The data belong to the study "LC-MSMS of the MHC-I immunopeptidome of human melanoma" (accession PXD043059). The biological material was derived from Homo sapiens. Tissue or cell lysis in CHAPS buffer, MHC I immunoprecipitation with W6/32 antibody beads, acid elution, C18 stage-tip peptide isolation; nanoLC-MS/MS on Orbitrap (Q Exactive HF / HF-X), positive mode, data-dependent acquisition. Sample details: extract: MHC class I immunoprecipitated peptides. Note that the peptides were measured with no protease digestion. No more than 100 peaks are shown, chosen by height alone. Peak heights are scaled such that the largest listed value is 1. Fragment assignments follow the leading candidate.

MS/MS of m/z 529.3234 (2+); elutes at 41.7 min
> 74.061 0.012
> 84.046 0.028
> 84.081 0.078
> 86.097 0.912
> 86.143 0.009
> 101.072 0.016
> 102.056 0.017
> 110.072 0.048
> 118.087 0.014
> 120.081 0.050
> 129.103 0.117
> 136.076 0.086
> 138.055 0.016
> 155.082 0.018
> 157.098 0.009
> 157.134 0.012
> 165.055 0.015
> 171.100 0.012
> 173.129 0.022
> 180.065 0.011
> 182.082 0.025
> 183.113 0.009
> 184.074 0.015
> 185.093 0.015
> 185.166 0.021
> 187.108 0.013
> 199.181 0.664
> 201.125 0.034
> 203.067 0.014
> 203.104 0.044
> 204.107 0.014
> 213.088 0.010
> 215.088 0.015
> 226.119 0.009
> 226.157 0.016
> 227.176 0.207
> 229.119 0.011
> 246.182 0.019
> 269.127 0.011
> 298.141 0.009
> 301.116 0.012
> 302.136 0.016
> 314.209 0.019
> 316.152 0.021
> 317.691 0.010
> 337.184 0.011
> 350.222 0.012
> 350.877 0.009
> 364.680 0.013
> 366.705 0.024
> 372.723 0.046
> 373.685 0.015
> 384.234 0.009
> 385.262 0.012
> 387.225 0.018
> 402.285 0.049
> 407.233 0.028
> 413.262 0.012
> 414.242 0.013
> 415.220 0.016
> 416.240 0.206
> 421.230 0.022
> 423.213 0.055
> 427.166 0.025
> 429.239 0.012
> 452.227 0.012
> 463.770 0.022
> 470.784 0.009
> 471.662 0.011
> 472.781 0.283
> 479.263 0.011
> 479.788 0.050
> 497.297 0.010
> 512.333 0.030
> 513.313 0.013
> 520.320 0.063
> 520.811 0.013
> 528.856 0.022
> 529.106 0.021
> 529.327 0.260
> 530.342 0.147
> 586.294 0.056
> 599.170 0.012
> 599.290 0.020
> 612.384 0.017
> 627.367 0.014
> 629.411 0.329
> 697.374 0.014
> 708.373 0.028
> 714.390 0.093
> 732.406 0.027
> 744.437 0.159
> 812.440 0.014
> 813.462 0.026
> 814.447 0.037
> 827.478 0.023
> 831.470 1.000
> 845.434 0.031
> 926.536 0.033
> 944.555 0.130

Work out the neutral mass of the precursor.
1056.632 Da, from (m/z − 1.00728) × 2.

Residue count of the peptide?
Residues: 9.

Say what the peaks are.
118.09: y1 | 246.18: y2 | 402.29: y3 | 629.41: y5 | 744.44: y6 | 372.72: y6^2+ | 831.47: y7 | 416.24: y7^2+ | 944.56: y8 | 472.78: y8^2+ | 227.18: b2 | 314.21: b3 | 429.24: b4 | 470.78: b8^2+ | 512.33: y4-H2O | 513.31: y4-NH3 | 612.38: y5-NH3 | 813.46: y7-H2O | 814.45: y7-NH3 | 407.23: y7-H2O^2+ | 926.54: y8-H2O | 199.18: a2 | 520.32: precursor-H2O^2+ | 520.81: precursor-NH3^2+ | 529.33: precursor^2+ | 173.13: int. LS-CO | 183.11: int. LS-H2O | 201.13: int. LS | 203.07: int. SD | 298.14: int. LSD-H2O | 302.14: int. SDV | 316.15: int. LSD | 384.23: int. VQR | 413.26: int. QRK | 415.22: int. LSDV | 84.05: Q-NH3 immonium | 84.08: K-NH3 immonium | 86.10: L/I immonium | 101.07: Q immonium

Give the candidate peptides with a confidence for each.
ILSDVQRKV
Match probability: 99%

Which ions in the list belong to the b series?
b2, b3, b4 and b8.

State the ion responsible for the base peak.
m/z 831.470 is labelled y7, which refers to the last 7 residues (SDVQRKV), charge 1+.

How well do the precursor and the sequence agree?
Error +2.9 ppm vs. calculated m/z 529.3218.